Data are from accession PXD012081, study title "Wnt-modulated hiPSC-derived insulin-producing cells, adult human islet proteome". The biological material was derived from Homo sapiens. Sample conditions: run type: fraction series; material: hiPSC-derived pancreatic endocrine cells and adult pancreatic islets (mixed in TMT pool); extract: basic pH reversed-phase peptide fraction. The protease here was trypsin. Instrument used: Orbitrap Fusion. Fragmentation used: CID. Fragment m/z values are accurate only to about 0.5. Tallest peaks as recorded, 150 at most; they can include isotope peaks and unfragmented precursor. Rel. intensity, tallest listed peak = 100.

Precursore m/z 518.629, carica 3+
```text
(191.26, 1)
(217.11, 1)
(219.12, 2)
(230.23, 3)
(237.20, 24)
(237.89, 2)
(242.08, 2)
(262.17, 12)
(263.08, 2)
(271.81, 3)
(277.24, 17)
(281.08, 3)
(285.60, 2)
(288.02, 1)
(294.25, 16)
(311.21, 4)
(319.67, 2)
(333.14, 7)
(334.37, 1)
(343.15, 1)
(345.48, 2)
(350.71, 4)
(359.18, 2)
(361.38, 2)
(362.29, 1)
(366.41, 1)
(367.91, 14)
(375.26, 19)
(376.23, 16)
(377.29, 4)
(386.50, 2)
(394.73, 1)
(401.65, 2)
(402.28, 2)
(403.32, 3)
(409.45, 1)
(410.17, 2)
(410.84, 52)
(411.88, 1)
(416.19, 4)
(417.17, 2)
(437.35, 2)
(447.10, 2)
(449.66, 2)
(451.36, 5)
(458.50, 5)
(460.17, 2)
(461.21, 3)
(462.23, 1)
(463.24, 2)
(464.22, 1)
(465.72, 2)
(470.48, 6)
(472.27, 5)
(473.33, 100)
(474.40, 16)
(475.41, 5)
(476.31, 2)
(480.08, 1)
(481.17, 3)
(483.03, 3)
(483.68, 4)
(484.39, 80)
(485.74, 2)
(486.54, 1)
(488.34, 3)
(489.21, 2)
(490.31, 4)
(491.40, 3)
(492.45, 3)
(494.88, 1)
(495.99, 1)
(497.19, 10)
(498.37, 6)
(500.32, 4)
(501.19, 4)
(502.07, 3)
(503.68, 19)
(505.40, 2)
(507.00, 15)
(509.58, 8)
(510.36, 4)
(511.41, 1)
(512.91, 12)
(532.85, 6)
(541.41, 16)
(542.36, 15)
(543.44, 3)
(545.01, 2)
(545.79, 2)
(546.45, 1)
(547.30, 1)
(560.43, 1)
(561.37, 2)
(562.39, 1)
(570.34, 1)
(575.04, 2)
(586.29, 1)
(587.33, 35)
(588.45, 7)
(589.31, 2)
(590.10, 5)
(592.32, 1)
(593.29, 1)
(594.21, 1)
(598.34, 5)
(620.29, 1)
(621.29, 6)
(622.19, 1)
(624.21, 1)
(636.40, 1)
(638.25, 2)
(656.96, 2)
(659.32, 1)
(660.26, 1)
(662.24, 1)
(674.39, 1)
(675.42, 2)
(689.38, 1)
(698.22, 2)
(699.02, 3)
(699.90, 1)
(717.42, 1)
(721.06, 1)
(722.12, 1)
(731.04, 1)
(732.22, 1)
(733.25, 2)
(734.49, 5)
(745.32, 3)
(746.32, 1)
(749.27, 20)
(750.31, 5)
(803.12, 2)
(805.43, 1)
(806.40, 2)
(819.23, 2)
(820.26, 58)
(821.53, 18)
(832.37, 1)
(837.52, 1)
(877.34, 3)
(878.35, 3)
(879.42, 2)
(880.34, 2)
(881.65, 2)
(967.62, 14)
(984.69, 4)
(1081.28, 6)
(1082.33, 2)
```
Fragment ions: 237.20 y2^2; 294.25 y3^2; 367.91 y4^2; 375.26 b4^2; 403.32 y5^2; 410.84 b5^2; 473.33 y2; 474.40 y2 isotope; 484.39 b6^2; 512.91 parent-H2O^3; 541.41 b7^2; 587.33 y3; 588.45 y3 isotope; 598.34 y8^2; 621.29 b3; 622.19 b3 isotope; 734.49 y4; 749.27 b4; 750.31 b4 isotope; 820.26 b5; 967.62 b6
What it could be:
1) [TMT6plex]-EVYQAFNPK[TMT6plex] | secure, 99%
Mods: a TMT 6/10/11-plex tag on the N-terminus and a TMT 6/10/11-plex tag on K9 | Calculated mass: 1552.8655 Da | Cleavages seen: 6 of 8 | Protein's organism: Homo sapiens | Order taken from the database: V2-Y3, P8-K9